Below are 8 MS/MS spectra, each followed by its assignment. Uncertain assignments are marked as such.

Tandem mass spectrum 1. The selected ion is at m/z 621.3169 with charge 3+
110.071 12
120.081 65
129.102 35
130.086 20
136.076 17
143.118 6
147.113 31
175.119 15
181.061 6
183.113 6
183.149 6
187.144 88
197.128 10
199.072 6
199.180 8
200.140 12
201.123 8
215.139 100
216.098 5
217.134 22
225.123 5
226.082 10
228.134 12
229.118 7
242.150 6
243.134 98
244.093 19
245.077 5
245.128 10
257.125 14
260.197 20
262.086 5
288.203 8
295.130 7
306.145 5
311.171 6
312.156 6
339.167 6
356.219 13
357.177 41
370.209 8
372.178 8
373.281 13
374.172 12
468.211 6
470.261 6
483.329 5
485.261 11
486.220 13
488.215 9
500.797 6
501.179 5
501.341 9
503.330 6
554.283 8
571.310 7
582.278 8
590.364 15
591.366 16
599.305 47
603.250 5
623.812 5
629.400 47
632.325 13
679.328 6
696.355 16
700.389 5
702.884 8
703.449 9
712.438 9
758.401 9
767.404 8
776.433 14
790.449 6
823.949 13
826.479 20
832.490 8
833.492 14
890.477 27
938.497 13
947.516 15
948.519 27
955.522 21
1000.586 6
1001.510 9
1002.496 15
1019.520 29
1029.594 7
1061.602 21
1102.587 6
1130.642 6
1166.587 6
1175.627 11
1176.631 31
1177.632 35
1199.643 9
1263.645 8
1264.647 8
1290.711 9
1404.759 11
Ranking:
1. IELENPFENM[Oxidation]GAQLLK (prob. 99%)
Mods: oxidation on M10 | Molecular formula: C82H132N20O27S | Share of listed intensity explained: 67%
Matched peaks: 215.14 is a2; 243.13 is b2; 187.14 is y3²⁺; 120.08 is F immonium; 599.31 is b5; 629.40 is y6; 357.18 is internal LEN; 129.10 is y1-H2O; 147.11 is y1; 1019.52 is y9; 890.48 is y8; 217.13 is internal PF-CO; 955.52 is y9-CH4SO; 130.09 is y1-NH3; 260.20 is y2; 826.48 is y8-CH4SO; 244.09 is internal EN; 696.36 is b6; 1002.50 is y9-NH3; 257.13 is internal GAQ; 776.43 is y7; 486.22 is internal ELEN; 373.28 is y3; 356.22 is b3; 632.33 is y11²⁺; 374.17 is internal PFE; 485.26 is b4; 245.13 is internal PF; 226.08 is internal EN-H2O; 488.22 is internal ENPF; 1001.51 is y9-H2O; 712.44 is y7-CH4SO; 1199.64 is y11-CH4SO; 501.34 is y4; 1264.65 is y11 iso1; 370.21 is internal GAQL; 372.18 is internal ELE; 1263.65 is y11; 582.28 is b5-NH3; 571.31 is a5; 242.15 is internal QL; 339.17 is internal LEN-H2O; 1166.59 is y10; 679.33 is b6-NH3; 1102.59 is y10-CH4SO; 225.12 is b2-H2O; 262.09 is internal NM[Oxidation]; 623.81 is y11-NH3²⁺; 483.33 is y4-H2O; 216.10 is internal EN-CO

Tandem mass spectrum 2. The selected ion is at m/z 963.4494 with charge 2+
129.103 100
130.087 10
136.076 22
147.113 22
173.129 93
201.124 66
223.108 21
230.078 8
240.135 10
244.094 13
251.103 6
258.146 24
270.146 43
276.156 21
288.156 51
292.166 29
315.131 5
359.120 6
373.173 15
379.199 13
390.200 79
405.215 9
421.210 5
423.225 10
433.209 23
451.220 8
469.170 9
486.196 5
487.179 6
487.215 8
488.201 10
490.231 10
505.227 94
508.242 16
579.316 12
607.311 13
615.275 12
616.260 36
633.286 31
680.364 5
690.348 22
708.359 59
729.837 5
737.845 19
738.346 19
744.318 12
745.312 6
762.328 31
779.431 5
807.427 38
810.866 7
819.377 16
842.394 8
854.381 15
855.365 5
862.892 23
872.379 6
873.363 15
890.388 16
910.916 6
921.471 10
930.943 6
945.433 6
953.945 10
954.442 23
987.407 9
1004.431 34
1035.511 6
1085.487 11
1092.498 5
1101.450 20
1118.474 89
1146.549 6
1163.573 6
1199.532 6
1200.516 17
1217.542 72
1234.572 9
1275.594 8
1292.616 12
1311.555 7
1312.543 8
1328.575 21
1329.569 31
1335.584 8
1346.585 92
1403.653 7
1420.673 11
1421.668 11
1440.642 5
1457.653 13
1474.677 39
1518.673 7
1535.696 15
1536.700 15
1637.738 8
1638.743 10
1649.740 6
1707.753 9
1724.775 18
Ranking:
1. SISYKEVNNQEQN[Deamidated]NEK with an M+1 precursor (prob. 99%)
Mods: deamidation on N13 | Molecular formula: C79H125N23O33 | Share of listed intensity explained: 93%
Matched peaks: 129.10 is y1-H2O; 505.23 is y4; 173.13 is a2; 1346.59 is y11; 1118.47 is y9; 390.20 is y3; 1217.54 is y10; 201.12 is b2; 708.36 is b6; 288.16 is b3; 270.15 is b3-H2O; 1474.68 is y12; 807.43 is b7; 616.26 is y5-NH3; 1004.43 is y8; 762.33 is y6; 1329.57 is y11-NH3; 633.29 is y5; 292.17 is internal YK; 258.15 is y2-H2O; 954.44 is prec-NH3²⁺; 433.21 is b4-H2O; 862.89 is y14²⁺; 136.08 is Y immonium; 147.11 is y1; 690.35 is b6-H2O; 276.16 is y2; 1328.58 is y11-H2O; 223.11 is internal SY-CO; 1101.45 is y9-NH3; 738.35 is y12²⁺ iso1; 737.85 is y12²⁺; 1724.78 is y14; 1200.52 is y10-NH3; 890.39 is y7; 508.24 is internal SYKE; 819.38 is y13²⁺; 854.38 is y14-NH3²⁺; 1536.70 is b13 iso1; 873.36 is y7-NH3; 373.17 is y3-NH3; 1535.70 is b13; 379.20 is internal SYK; 1457.65 is y12-NH3; 244.09 is internal QN[Deamidated]; 744.32 is y6-H2O; 615.28 is y5-H2O; 579.32 is b5; 1292.62 is b11; 1421.67 is b12 iso1; 1420.67 is b12; 953.95 is prec-H2O²⁺; 1638.74 is y13 iso1; 921.47 is b8; 488.20 is y4-NH3; 130.09 is y1-NH3; 423.23 is a4; 1707.75 is y14-NH3; 987.41 is y8-NH3; 1275.59 is b11-NH3; 451.22 is b4; 487.22 is y4-H2O; 230.08 is internal N[Deamidated]N; 1637.74 is y13; 1403.65 is b12-NH3; 1518.67 is b13-NH3; 810.87 is y13-NH3²⁺; 1035.51 is b9; 359.12 is internal N[Deamidated]NE; 872.38 is y7-H2O; 1146.55 is b10-NH3; 1163.57 is b10; 251.10 is internal SY; 745.31 is y6-H2O iso1; 1199.53 is y10-H2O; 487.18 is internal EQN[Deamidated]N; 910.92 is y15-NH3²⁺; 1649.74 is b14; 779.43 is a7; 486.20 is internal NNQE; 421.21 is internal YKE; 680.36 is a6

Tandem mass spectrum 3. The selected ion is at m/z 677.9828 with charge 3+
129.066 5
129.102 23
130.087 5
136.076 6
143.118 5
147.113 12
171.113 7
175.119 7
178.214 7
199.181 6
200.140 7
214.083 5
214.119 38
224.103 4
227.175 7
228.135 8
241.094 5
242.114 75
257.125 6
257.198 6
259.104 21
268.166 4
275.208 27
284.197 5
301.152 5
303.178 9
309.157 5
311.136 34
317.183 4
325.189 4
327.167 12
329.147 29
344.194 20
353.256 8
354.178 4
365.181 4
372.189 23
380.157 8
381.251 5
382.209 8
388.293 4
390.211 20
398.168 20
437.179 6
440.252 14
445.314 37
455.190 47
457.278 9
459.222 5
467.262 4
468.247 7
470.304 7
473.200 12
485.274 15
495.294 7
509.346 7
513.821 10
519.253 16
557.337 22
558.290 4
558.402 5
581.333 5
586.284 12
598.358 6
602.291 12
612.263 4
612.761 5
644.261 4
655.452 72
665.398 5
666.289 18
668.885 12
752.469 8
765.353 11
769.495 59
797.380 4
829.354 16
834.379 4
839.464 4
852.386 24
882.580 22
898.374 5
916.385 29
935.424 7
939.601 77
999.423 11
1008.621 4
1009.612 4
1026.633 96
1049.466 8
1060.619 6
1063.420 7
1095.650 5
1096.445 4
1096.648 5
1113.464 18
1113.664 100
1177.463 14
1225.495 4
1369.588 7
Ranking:
1. GSNILLGAQNM[Oxidation]SYM[Oxidation]ESGAR with an M+1 precursor (prob. 99%)
Mods: oxidation on M11 and oxidation on M14 | Molecular formula: C82H135N25O31S2 | Share of listed intensity explained: 24%
Matched peaks: 916.39 is y8; 852.39 is y8-CH4SO; 372.19 is b4; 259.10 is b3; 344.19 is a4; 390.21 is y4; 666.29 is y6; 1113.46 is y10-CH4SO; 519.25 is y5; 829.35 is y7; 485.27 is b5; 1177.46 is y10; 602.29 is y6-CH4SO; 765.35 is y7-CH4SO; 999.42 is y9-CH4SO; 457.28 is a5; 303.18 is y3; 1369.59 is y13-CH4SO; 175.12 is y1; 468.25 is b5-NH3; 1063.42 is y9; 935.42 is y17-NH3²⁺; 136.08 is Y immonium; 598.36 is b6; 898.37 is y8-H2O; 581.33 is b6-NH3; 241.09 is b3-H2O; 467.26 is b5-H2O; 354.18 is b4-H2O; 644.26 is y11-H2O²⁺

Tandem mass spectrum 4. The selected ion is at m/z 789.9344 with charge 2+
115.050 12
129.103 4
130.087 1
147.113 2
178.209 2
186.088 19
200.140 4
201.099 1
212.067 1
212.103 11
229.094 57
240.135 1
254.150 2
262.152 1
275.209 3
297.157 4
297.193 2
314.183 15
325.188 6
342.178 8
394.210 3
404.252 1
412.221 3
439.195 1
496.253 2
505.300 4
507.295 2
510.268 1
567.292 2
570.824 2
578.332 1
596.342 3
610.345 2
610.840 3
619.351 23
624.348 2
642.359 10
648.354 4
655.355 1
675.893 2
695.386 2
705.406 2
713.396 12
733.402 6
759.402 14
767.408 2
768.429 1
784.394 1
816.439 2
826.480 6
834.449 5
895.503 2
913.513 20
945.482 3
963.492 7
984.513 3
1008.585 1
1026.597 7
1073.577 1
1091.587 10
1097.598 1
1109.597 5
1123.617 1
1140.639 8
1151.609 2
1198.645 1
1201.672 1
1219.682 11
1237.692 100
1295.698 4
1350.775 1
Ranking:
1. [Acetyl]-AN[Deamidated]IPNISIAHTEKK (prob. 85%)
Mods: acetylation on the N-terminus and deamidation on N2 | Molecular formula: C69H115N19O23 | Share of listed intensity explained: 56%
Matched peaks: 1237.69 is y11; 619.35 is y11²⁺; 913.51 is y8; 713.40 is y6; 1219.68 is y11-H2O; 212.10 is internal PN; 642.36 is y5; 1140.64 is y10; 1026.60 is y9; 325.19 is internal IPN; 733.40 is y13²⁺; 826.48 is y7; 505.30 is y4; 129.10 is y1-H2O; 275.21 is y2; 610.84 is y11-NH3²⁺; 596.34 is internal PNISIA; 412.22 is internal PNIS; 624.35 is y5-H2O; 496.25 is internal HTEK; 675.89 is y12²⁺; 147.11 is y1; 895.50 is y8-H2O; 610.35 is y11-H2O²⁺; 570.82 is y10²⁺; 695.39 is y6-H2O; 1123.62 is y10-NH3; 1350.78 is y12; 404.25 is y3; 1008.59 is y9-H2O; 130.09 is y1-NH3; 439.20 is internal AHTE

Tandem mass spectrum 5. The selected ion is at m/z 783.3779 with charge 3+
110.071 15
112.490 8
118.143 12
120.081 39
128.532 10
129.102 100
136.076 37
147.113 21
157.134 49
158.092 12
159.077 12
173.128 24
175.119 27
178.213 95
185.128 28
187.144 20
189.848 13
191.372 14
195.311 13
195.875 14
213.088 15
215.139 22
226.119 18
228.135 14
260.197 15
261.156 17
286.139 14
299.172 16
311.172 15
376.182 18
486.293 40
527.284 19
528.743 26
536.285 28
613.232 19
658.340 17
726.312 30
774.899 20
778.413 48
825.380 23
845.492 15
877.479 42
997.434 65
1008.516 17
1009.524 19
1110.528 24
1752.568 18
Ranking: unknown

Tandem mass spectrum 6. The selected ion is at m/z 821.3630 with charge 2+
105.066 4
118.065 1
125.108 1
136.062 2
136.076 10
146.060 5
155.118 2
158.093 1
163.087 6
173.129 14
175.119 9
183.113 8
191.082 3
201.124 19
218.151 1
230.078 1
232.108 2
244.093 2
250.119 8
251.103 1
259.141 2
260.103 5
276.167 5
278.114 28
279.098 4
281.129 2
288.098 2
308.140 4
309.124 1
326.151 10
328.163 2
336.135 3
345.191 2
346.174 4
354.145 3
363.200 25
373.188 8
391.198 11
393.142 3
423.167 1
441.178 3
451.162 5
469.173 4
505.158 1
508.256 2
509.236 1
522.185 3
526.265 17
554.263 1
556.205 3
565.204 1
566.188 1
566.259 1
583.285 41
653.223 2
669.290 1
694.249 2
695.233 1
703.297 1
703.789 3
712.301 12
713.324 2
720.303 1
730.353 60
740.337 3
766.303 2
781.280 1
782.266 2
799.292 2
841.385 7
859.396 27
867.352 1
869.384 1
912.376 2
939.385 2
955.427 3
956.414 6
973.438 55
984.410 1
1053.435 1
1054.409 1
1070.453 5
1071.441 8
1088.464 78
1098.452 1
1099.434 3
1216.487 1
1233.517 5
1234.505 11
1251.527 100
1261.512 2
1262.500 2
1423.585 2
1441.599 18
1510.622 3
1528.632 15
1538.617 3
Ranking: unknown

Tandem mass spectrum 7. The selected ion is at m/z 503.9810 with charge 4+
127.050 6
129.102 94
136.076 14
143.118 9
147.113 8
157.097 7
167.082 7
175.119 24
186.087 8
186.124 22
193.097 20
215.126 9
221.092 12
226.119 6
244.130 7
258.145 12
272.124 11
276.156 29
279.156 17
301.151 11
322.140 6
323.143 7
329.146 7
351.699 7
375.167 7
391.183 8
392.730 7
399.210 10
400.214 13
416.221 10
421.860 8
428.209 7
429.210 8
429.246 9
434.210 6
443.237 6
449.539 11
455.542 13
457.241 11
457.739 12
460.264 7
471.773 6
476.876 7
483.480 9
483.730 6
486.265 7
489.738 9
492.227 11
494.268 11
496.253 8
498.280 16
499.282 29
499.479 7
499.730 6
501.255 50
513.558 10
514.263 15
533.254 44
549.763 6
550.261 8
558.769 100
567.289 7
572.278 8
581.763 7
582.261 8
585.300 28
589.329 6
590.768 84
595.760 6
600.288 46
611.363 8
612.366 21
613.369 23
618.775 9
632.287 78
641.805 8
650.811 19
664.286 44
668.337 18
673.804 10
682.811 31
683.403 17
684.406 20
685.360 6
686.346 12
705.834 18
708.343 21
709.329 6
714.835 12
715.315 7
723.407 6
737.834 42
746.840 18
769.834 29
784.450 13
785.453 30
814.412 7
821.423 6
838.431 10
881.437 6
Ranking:
1. GKDGVGATM[Oxidation]DSM[Oxidation]ELERER (prob. 99%)
Mods: oxidation on M9 and oxidation on M12 | Molecular formula: C78H133N25O33S2 | Share of listed intensity explained: 45%
Matched peaks: 558.77 is y9-CH4SO²⁺; 590.77 is y9²⁺; 632.29 is y10-CH4SO²⁺; 501.26 is y8-CH4SO²⁺; 533.25 is y8²⁺; 664.29 is y10²⁺; 769.83 is y13-H2O²⁺; 585.30 is b7; 175.12 is y1; 186.12 is b2; 668.34 is b8-H2O; 514.26 is b6; 400.21 is internal KDGV; 686.35 is b8; 457.74 is y7-CH4SO²⁺; 457.24 is b5; 301.15 is b3; 272.12 is internal DGV; 416.22 is y6²⁺; 489.74 is y7²⁺; 429.25 is a5; 496.25 is b6-H2O; 572.28 is y4-NH3; 582.26 is y9-NH3²⁺; 581.76 is y9-H2O²⁺; 351.70 is y5²⁺; 476.88 is y11³⁺; 499.48 is prec-H2O⁴⁺; 567.29 is b7-H2O; 486.27 is a6; 460.26 is y3; 329.15 is internal DGVG; 814.41 is y6-NH3; 685.36 is y5-NH3; 499.73 is prec-NH3⁴⁺; 443.24 is y3-NH3

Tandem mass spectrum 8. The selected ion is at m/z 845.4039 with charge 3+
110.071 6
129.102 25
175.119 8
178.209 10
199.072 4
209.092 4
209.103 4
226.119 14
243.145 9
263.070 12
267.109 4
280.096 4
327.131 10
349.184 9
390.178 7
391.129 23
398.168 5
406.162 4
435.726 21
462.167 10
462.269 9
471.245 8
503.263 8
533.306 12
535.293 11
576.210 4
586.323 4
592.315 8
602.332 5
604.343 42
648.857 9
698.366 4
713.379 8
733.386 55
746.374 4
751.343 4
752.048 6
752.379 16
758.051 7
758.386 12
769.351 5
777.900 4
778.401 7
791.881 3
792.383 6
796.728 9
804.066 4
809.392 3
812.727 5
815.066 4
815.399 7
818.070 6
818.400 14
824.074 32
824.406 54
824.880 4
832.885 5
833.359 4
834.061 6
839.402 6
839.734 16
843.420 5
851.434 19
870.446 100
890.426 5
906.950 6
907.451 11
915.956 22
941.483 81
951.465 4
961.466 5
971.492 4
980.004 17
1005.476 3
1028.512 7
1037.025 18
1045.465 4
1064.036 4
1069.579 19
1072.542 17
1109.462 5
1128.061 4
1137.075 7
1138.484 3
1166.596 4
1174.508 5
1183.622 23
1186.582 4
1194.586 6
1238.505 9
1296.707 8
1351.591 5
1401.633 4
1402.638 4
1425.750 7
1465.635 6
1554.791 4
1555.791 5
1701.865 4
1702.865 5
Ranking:
1. M[Oxidation]DQANKEFEELNKAHEAALSSR (prob. 99%)
Mods: oxidation on M1 | Molecular formula: C105H168N32O39S | Share of listed intensity explained: 79%
Matched peaks: 870.45 is y8; 941.48 is y9; 733.39 is y7; 824.41 is prec-CH4SO³⁺ iso1; 604.34 is y6; 824.07 is prec-CH4SO³⁺; 1183.62 is y11; 391.13 is b3; 915.96 is y16²⁺; 435.73 is y8²⁺; 1069.58 is y10; 851.43 is y15²⁺; 1037.03 is y18²⁺; 980.00 is y17²⁺; 1072.54 is y19²⁺; 839.73 is prec-NH3³⁺; 533.31 is y5; 758.39 is y20³⁺ iso1; 263.07 is b2; 907.45 is y16-NH3²⁺; 535.29 is y10²⁺; 327.13 is b3-CH4SO; 462.17 is b4; 243.15 is internal NK; 349.18 is y3; 1238.51 is b10; 648.86 is y12²⁺; 462.27 is y4; 175.12 is y1; 713.38 is y13²⁺; 471.25 is y9²⁺; 1296.71 is y12; 592.32 is y11²⁺; 1028.51 is y18-NH3²⁺; 1425.75 is y13; 778.40 is y14²⁺ iso1; 758.05 is y20³⁺; 839.40 is prec-H2O³⁺; 1465.64 is b12; 906.95 is y16-H2O²⁺; 110.07 is H immonium; 1109.46 is b9; 832.89 is b14²⁺; 1702.87 is y15 iso1; 1351.59 is b11; 1174.51 is b10-CH4SO; 769.35 is b7-CH4SO; 398.17 is b4-CH4SO; 1555.79 is y14 iso1; 1701.87 is y15; 406.16 is internal EFE; 1554.79 is y14; 1166.60 is y11-NH3; 576.21 is b5; 777.90 is y14²⁺; 1402.64 is b12-CH4SO iso1; 1064.04 is y19-NH3²⁺; 209.10 is internal AH; 1045.47 is b9-CH4SO; 971.49 is y17-NH3²⁺; 267.11 is internal HE; 1401.63 is b12-CH4SO; 199.07 is b2-CH4SO

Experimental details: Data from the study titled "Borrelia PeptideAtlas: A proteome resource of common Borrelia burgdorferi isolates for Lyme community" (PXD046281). Organism(s): Borreliella burgdorferi. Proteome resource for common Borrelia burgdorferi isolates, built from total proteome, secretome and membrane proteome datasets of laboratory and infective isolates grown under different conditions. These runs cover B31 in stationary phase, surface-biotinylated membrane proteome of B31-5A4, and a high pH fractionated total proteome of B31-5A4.